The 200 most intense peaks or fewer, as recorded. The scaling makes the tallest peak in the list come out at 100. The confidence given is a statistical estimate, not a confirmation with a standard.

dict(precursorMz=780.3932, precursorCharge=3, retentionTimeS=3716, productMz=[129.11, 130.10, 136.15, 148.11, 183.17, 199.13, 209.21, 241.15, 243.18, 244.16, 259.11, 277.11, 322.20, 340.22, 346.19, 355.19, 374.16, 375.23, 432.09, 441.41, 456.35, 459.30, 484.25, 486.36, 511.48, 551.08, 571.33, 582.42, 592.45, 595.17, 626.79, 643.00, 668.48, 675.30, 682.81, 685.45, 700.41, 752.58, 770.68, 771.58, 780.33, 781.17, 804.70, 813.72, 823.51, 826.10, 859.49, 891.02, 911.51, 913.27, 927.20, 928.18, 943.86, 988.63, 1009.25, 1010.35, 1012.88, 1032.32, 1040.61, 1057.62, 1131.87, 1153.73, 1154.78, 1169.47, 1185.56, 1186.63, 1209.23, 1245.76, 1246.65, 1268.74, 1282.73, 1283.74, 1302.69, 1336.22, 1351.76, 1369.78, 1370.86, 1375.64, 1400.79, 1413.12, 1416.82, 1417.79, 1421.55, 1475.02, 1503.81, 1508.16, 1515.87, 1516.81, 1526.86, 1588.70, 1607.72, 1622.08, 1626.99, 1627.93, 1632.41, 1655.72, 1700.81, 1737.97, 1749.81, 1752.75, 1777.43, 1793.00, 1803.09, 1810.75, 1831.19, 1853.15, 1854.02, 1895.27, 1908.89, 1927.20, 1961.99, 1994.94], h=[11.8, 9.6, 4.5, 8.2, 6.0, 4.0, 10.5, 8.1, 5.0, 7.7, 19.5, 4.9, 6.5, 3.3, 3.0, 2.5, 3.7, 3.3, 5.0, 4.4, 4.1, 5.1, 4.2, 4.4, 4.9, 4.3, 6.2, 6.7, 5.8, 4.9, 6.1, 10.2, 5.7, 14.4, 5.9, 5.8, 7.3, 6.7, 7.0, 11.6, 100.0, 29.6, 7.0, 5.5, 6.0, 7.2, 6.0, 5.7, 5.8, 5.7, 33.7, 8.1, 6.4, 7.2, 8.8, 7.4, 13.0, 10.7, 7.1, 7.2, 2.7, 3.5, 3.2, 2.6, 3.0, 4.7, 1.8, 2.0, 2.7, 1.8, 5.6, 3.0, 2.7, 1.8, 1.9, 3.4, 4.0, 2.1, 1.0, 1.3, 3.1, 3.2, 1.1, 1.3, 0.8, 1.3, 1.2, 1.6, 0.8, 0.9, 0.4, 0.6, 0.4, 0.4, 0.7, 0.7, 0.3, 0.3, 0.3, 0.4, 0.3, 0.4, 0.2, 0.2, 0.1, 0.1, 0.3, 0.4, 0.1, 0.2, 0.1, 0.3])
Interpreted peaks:
* 148.11 = y1
* 277.11 = y2
* 1057.62 = y9
* 1186.63 = y10
* 771.58 = y13++
* 1655.72 = y14
* 129.11 = b2
* 136.15 = b4++
* 456.35 = b6
* 571.33 = b7
* 911.51 = b10
* 1040.61 = b11
* 1153.73 = b12
* 1282.73 = b13
* 1369.78 = b14
* 685.45 = b14++
* 927.20 = b18++
* 1032.32 = b20++
* 259.11 = y2-H2O
* 1169.47 = y10-NH3
* 1351.76 = b14-H2O
* 243.18 = a4
* 1154.78 = b12 13C
* 1283.74 = b13 13C
Assignment: AGAAGKDLLNELESPKEEPIEE
Conf.: secure
Modified residues: none; Formula: C100H163N25O39; Theoretical neutral mass: 2338.1540 Da; Bond coverage: 14 of 21; Source protein: WD repeat-containing protein 11 (WDR11, Q9BZH6); Residues: 1203-1224; Order not shown by the fragments: A1-G2, G5-K6, P15-E18, P19-I20

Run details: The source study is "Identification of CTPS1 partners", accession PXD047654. The sample under study is from Homo sapiens. The study asks which proteins associate with the CTP synthetase CTPS1. GFP-tagged CTPS1 or GFP alone was stably expressed in CTPS1-knockout HEK293T cells and pulled down with anti-GFP beads for interactor identification by LC-MS/MS, with four independent samples per bait. Recorded for this sample: strain: HEK293T; material: cells; extract: GFP-Trap immunoprecipitate, on-bead tryptic digest. Protease for the digest: trypsin. MS instrument: Orbitrap Fusion | fragmentation: HCD. MS2 resolution: low (0.5 m/z tolerance).